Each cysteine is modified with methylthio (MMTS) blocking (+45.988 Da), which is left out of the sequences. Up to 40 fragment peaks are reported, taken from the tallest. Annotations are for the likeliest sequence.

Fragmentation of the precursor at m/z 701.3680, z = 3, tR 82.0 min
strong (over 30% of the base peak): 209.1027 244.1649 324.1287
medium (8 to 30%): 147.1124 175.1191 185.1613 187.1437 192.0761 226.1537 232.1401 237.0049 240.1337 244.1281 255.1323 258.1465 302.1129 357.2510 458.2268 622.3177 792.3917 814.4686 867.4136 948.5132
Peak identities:
- 147.1124: y1
- 244.1649: y2
- 357.2510: y3
- 814.4686: y7
- 209.1027: b2
- 324.1287: b3
- 226.1537: y2-18
- 240.1337: int GSL-18
- 244.1281: int DK
- 258.1465: int GSL
- 458.2268: int EVTQ
Ranking:
1. AHDVGSLDKDHIEVTQLPK | probable, 90%
PTMs: none
Chemical formula: C91H148N26O31
Calculated mass: 2101.0804 Da
Precursor mass error: +0.9 ppm
Intensity explained: 68%
Bond coverage: 6 of 18
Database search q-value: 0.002
From protein: Protein transport protein DSL1 (DSL1, P53847)
Order not fixed by the main ion series: A1-H2, V4-I12, E13-Q16

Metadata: Material from Saccharomyces cerevisiae was analysed. The sample: material: whole cell lysate, affinity pulldown eluate; medium: YPD; time: mid-exponential phase. Digestion was done with trypsin. Spectra from Q Exactive.